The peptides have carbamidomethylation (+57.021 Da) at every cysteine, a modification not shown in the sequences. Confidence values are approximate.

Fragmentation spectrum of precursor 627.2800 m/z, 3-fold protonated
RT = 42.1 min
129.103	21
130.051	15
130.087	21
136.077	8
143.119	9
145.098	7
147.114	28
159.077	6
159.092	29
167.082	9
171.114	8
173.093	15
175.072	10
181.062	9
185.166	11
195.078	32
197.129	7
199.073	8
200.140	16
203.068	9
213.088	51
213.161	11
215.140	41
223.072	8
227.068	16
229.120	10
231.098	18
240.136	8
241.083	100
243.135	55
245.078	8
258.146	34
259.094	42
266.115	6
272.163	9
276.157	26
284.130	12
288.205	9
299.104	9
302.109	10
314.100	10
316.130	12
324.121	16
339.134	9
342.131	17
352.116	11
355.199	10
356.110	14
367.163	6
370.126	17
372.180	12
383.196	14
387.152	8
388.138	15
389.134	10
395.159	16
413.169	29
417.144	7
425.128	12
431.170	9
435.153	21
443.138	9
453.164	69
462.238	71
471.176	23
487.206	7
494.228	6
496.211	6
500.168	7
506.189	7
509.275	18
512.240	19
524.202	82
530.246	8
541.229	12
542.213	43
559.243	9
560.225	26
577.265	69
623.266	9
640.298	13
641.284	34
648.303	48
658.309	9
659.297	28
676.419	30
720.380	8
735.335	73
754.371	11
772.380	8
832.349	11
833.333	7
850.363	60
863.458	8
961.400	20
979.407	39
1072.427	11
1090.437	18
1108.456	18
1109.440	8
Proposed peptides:
1) Q(deam)EETAVLEEDSADWEK | confident, 98%
Elemental formula: C79H118N18O35 | Monoisotopic mass: 1878.8007 Da | Explained intensity: 61% | Taxon: Homo sapiens | Observed mass: 1878.818 Da | Order not shown by the fragments: Q1-E2, T4-A5
Interpreted peaks:
147.11,y1
276.16,y2
462.24,y3
577.27,y4
648.30,y5
735.34,y6
850.36,y7
979.41,y8
1108.46,y9
259.09,b2
388.14,b3
560.23,b5
659.30,b6
772.38,b7
129.10,y1-H2O
130.09,y1-NH3
258.15,y2-H2O
832.35,y7-H2O
833.33,y7-NH3
961.40,y8-H2O
1090.44,y9-H2O
241.08,b2-H2O
370.13,b3-H2O
471.18,b4-H2O
542.21,b5-H2O
641.28,b6-H2O
754.37,b7-H2O
231.10,a2
143.12,internal AV-CO
145.10,internal TA-CO
159.08,internal SA
171.11,internal AV
173.09,internal TA
175.07,internal DS-CO
185.17,internal VL-CO
203.07,internal DS
213.16,internal VL
215.14,internal LE-CO
227.07,internal ED-H2O
243.14,internal LE
245.08,internal ED
272.16,internal TAV
316.13,internal WE
372.18,internal LEE
389.13,internal DSAD
487.21,internal LEED
159.09,Imm-W

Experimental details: The sample comes from Homo sapiens. Cleaved with trypsin. Peptides were fragmented with HCD.